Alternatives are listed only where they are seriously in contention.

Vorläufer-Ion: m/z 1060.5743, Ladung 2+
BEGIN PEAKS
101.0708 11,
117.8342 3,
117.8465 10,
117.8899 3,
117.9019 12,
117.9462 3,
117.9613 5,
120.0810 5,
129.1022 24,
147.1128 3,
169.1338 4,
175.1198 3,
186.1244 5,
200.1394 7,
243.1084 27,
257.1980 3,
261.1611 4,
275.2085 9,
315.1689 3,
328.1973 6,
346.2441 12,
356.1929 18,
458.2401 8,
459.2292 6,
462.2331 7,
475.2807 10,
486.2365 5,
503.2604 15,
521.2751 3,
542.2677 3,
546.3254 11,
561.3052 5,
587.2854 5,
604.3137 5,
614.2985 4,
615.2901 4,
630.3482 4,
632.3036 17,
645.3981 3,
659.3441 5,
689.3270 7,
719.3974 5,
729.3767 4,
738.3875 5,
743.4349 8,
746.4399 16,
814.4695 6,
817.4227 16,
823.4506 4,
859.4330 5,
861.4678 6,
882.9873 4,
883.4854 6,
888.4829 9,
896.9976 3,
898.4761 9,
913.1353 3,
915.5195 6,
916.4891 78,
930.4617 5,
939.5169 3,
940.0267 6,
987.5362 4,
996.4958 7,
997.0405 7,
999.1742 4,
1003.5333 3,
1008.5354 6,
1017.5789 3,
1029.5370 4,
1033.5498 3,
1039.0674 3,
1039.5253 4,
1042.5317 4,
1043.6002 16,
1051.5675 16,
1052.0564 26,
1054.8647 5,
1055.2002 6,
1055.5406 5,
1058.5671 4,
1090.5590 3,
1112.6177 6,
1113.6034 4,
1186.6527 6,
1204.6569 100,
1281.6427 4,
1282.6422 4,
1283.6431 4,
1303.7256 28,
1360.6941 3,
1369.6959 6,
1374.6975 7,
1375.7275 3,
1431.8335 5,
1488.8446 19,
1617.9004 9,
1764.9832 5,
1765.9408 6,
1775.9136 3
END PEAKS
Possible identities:
  GGQLFEGKVPVFDTVAEAKK, confident
PTMs: none | Precursor error: +1.3 ppm | Bond coverage: 16 of 19 | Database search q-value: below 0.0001 | Protein's organism: Akkermansia muciniphila
Peak identities: y1 147.1128; y2 275.2085; y3 346.2441; y4 475.2807; y5 546.3254; y6 645.3981; y7 746.4399; y8 861.4678; y9 1008.5354; y11 1204.6569; y12 1303.7256; y13 1431.8335; y14 1488.8446; y15 1617.9004; y16++ 882.9873; y17++ 939.5169; b3 243.1084; b4 356.1929; b5 503.2604; b6 632.3036; b7 689.3270; b8 817.4227; b9 916.4891; b11 1112.6177; b12++ 630.3482; b13 1374.6975; b14++ 738.3875; b19++ 987.5362; y1-H2O 129.1022; y2-H2O 257.1980; y11-H2O 1186.6527; b5-NH3 486.2365; b6-H2O 614.2985; b9-H2O 898.4761; b14-H2O++ 729.3767; a4 328.1973; a6 604.3137; prec-H2O++ 1051.5675; prec-NH3++ 1052.0564; internal GK 186.1244; internal AK 200.1394; internal LF 261.1611; internal EGK 315.1689; internal FEGK 462.2331; internal PVFDTV 659.3441; imm(Q) 101.0708; imm(F) 120.0810; y16++ M+1 883.4854; y17++ M+1 940.0267

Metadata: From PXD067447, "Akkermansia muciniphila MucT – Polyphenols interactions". Sample organism: Akkermansia muciniphila ATCC BAA-835. Recorded for this sample: strain: MucT (ATCC BAA-835); material: cells; medium: basal medium; treatment: vehicle control; time: 21 h. The protein sample was treated with trypsin for digestion. Tandem mass spectra were obtained on Orbitrap Exploris 480 by means of HCD fragmentation.